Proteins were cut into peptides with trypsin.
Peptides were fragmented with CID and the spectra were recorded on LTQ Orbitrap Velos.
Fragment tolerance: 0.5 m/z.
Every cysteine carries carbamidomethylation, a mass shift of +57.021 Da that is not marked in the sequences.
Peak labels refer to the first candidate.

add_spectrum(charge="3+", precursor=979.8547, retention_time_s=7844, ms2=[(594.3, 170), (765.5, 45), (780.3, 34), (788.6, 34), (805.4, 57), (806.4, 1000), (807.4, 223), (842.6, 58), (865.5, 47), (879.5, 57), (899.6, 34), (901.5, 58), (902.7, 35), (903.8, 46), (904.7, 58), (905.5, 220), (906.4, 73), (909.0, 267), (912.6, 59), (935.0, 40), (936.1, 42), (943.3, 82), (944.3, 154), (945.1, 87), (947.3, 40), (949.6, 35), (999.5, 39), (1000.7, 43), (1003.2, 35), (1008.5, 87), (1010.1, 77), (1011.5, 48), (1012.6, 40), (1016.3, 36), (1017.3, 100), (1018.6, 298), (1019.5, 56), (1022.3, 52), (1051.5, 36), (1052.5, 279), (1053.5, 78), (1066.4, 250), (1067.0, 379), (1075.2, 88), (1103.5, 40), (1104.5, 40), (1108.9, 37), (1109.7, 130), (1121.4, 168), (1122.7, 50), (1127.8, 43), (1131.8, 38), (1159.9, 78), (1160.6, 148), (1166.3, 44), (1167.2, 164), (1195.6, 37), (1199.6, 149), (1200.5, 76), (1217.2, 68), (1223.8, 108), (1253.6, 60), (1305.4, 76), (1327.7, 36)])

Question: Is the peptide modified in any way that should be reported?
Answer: Yes, it has a SILAC label on K11 and a heavy SILAC label on R25.

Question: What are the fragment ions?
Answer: y5 (594.3) | y7 +PD (806.4) | y8 +V (905.5) | y9 +F (1052.5) | y10 +F (1199.6) | y11 +Q (1327.7) | y15++ (909.0) | y19++ (1109.7) | y20++ +D (1167.2) | y21++ +L (1223.8) | b10 (1121.4) | b11 +K(+4.03) (1253.6) | b17++ (1017.3) | b18++ +V (1067.0) | b10-NH3 (1104.5) | b17-NH3++ or b17-H2O++ (1008.5) | y8 iso1 (906.4) | y9 iso1 (1053.5) | y10 iso1 (1200.5)

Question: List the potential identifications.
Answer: LSQYLDSSQVK(+4.03)PLFQFFVPDALNDR(+6.02) (0.99)

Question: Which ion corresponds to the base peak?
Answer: m/z 806.4 represents y7, namely the last 7 residues (PDALNDR), charge 1+.